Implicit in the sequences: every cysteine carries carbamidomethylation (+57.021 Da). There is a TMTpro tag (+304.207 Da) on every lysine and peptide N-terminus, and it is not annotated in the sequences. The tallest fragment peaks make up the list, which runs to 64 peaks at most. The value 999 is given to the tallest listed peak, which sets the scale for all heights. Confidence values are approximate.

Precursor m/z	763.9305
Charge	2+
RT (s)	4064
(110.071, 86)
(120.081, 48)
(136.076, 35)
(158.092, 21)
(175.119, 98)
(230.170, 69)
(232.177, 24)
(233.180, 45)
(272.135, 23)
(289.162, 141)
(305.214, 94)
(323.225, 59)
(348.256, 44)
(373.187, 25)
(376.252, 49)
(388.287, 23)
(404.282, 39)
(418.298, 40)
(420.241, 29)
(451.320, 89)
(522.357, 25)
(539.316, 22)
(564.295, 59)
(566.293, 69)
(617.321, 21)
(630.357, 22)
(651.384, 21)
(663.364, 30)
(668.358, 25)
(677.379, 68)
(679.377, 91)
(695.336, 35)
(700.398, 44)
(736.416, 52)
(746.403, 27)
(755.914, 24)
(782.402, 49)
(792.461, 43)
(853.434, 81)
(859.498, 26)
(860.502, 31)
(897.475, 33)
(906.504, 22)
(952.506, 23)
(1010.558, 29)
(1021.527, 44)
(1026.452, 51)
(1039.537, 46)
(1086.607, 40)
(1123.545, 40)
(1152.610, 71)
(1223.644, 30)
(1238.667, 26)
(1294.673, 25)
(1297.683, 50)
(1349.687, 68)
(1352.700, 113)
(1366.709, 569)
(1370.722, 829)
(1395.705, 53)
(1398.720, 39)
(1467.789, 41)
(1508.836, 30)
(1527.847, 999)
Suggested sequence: AYENAVSILSR
ID confidence: fairly confident
Next best: -
Mods: only the fixed ones | Chemical formula: C61[13C]7H112N16[15N]2O21 | Theoretical neutral mass: 1525.8425 Da | Precursor mass error: +2.6 ppm | Share of listed intensity explained: 14% | Cleavages seen: 9 of 10 | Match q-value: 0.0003 | Protein: Golgin A3 (Golga3, D3ZLD5) | Protein's organism: Rattus norvegicus | Measured neutral mass: 1525.846 Da | Order not fixed by the main ion series: L9-S10
Matched peaks:
imm. Y	136.076
y1-NH3	158.092
y1	175.119
cleaved tag	305.214
a1	348.256
b1	376.252
b2	539.316
b3	668.358
b4	782.402
b5	853.434
y8	859.498
b6	952.506
b7-H2O	1021.527
b7	1039.537
b8	1152.610

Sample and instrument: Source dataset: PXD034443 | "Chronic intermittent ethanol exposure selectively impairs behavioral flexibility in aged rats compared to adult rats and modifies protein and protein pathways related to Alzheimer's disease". Source organism: Rattus norvegicus. The sample: material: hippocampus; time: aged (70 weeks old at start); tmt mix: ethanol gavage and water gavage rats; fraction: 17. Enzyme: trypsin. These spectra were measured on Q Exactive HF.